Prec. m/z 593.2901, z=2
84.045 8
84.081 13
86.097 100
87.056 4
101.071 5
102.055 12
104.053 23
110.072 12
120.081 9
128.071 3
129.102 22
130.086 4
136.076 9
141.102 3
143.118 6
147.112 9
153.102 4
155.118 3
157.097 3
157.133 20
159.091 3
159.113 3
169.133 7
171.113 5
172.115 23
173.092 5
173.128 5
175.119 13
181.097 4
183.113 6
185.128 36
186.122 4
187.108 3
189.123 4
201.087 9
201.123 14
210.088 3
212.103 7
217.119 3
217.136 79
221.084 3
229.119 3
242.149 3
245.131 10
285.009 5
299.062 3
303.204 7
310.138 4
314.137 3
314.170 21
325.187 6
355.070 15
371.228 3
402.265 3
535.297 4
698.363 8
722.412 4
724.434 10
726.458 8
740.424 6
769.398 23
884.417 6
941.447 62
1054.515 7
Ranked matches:
* MIGDAYNFVR	very high
PTMs: none
Monoisotopic mass: 1184.5648 Da
Precursor error: +0.7 ppm
Intensity explained: 49%
Cleavages seen: 6 of 9
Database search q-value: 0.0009
From protein: Small ribosomal subunit protein uS2 (rpsB, E6MFE3)
Observed mass: 1184.566 Da
Residues the ladder does not order: M1-I2, N7-V9
Explained peaks: {"86.097": "imm. L/I", "87.056": "imm. N", "104.053": "imm. M", "120.081": "imm. F", "136.076": "imm. Y", "143.118": "int IG-CO", "171.113": "int IG", "175.119": "y1", "217.136": "a2", "245.131": "b2", "535.297": "y4", "698.363": "y5", "769.398": "y6", "884.417": "y7", "941.447": "y8"}

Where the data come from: The study's record names Anaerostipes caccae and Pseudoramibacter alactolyticus. Digested with trypsin. Instrument: Q Exactive (fragmentation by HCD).